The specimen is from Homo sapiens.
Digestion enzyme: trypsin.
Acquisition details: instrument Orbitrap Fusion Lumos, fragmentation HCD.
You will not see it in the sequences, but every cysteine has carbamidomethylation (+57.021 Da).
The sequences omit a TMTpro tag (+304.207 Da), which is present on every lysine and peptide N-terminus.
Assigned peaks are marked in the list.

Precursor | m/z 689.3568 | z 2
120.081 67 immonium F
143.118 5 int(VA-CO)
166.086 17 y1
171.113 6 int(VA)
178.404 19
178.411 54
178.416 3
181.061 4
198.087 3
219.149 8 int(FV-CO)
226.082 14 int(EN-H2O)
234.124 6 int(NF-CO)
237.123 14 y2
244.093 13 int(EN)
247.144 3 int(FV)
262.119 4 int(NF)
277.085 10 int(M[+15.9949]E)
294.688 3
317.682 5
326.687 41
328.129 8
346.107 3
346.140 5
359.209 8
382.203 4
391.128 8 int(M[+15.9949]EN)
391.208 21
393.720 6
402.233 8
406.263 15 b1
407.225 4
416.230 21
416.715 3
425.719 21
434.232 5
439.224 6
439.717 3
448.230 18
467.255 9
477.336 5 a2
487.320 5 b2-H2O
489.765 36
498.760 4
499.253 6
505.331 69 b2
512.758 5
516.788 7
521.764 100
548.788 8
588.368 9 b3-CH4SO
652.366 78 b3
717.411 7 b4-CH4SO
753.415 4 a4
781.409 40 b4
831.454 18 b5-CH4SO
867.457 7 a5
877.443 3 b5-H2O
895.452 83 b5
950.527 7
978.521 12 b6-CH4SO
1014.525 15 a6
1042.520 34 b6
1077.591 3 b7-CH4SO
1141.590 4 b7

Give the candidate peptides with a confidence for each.
1. TVM[+15.9949]ENFVAF (0.99)